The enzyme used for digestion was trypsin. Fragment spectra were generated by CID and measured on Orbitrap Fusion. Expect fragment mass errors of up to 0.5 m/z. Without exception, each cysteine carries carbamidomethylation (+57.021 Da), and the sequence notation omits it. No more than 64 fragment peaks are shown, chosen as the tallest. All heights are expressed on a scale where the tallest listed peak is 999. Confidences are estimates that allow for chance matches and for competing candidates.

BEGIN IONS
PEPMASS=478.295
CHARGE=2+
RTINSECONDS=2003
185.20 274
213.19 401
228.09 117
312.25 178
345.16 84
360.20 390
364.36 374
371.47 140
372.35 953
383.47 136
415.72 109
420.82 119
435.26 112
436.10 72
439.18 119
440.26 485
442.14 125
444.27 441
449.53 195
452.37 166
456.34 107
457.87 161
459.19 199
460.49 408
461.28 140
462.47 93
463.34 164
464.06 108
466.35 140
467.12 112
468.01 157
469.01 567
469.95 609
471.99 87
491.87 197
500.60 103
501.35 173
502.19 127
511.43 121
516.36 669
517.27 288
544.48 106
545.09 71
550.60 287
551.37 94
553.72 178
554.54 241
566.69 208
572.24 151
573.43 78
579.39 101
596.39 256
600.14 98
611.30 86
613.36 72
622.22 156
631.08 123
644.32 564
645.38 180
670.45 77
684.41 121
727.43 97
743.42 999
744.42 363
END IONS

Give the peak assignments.
a2 = 185.20 | b2 = 213.19 | b3 = 312.25 | y3 = 360.20 | y7(2+) = 372.35 | b4 = 440.26 | y4 = 459.19 | prec-H2O(2+) = 469.01 | y5 = 516.36 | y5 M+1 = 517.27 | b6-NH3 = 579.39 | b6 = 596.39 | y6 = 644.32 | y6 M+1 = 645.38 | y7 = 743.42 | y7 M+1 = 744.42

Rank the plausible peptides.
LVVQGVGQR
Conf.: 99%

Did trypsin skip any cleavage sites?
No missed cleavages.

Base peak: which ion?
Peak m/z 743.42 -> y7: the last 7 residues (VQGVGQR), charge 1+.